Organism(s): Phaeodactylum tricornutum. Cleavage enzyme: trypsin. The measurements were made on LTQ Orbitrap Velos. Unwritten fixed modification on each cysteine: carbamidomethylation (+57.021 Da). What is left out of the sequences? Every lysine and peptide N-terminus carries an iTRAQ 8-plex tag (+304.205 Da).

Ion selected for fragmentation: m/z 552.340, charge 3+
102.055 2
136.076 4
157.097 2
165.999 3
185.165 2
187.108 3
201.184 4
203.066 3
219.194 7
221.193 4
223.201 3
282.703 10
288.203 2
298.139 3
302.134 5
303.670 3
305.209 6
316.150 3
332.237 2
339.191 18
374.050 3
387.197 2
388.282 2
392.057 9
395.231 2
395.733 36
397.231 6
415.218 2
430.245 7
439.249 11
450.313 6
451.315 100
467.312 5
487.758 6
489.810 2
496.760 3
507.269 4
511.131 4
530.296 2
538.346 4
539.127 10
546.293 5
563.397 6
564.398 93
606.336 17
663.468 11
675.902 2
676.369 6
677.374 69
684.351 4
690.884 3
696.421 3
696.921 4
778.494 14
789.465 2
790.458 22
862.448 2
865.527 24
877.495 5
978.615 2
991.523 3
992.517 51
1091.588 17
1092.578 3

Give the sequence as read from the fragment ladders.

Charge 3+ and m/z 552.340 put the neutral mass of the precursor at 1653.998 Da.

y ladder, read from the C-terminal end, beginning with water plus a proton (19.018):
y1 451.315: +432.297 = K(+304.21)
y2 564.398: +113.083 = L/I
y3 663.468: +99.070 = V
y4 778.494: +115.026 = D
y5 865.527: +87.033 = S
y6 978.615: +113.088 = L/I
Mass difference, last y ion to MH+: 676.39 = an open gap

b-ion ladder, read starting at the N-terminus, from a single proton (1.007):
b2 507.269: +506.262 = a gap consistent with D + S, after taking off the terminal +304.21
b3 606.336: +99.067 = V
b4 677.374: +71.038 = A
b5 790.458: +113.084 = L/I
b6 877.495: +87.037 = S
b7 992.517: +115.022 = D
b8 1091.588: +99.071 = V
MH+ less water exceeds the last b ion by 545.41, corresponding to an open gap

That gives (506.262 Da)VALSDVLK; these steps do not settle the rest. I and L are not distinguished.

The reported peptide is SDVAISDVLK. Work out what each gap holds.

506.262 Da is [iTRAQ8plex]-SD, whose residues add up to 506.264.
Peptide mass: 1653.976 Da (calculated).

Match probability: 90%
Annotated peaks:
internal-SD 203.066
y2(2+) 282.703
internal-ISD-H2O 298.139
internal-SDV 302.134
whole tag 305.209
internal-ISD 316.150
y3(2+) 332.237
internal-ISDV 415.218
y1 451.315
y6(2+) 489.810
b2 507.269
y2 564.398
b3 606.336
y3 663.468
b4 677.374
y4 778.494
b5 790.458
y5 865.527
b6 877.495
y6 978.615
b7 992.517
b8 1091.588